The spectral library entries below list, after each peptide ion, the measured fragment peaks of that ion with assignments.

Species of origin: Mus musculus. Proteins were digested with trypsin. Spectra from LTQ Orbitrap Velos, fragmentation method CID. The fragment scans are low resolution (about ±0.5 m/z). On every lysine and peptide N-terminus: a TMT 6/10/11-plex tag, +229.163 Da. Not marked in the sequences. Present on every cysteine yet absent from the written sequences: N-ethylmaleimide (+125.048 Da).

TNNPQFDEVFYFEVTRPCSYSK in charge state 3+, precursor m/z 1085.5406
559.3,22 b3
697.7,8
698.5,10
991.4,11 y13²⁺
1032.9,15
1038.5,30 y6
1039.4,14 y6 13C
1040.8,21 y14²⁺
1042.5,24
1043.4,8
1046.5,31 b7
1047.4,13 b7 13C
1068.5,14
1070.9,9
1074.2,8
1105.3,51 y15²⁺
1106.2,20
1109.7,10
1162.8,9 y16²⁺
1175.6,9 b8
1236.6,20 y17²⁺
1275.6,9
1300.7,9
1340.8,8
1349.0,100 y19²⁺
1349.8,18
1397.0,12
1406.1,19 y20²⁺
1440.5,8 b21²⁺
1449.4,8
1463.1,18 y21²⁺
1513.4,13
1533.3,9
1540.9,16
1541.8,16
1542.7,14
1549.0,16
1549.8,52
1550.8,60
1551.7,19
Reliability: very high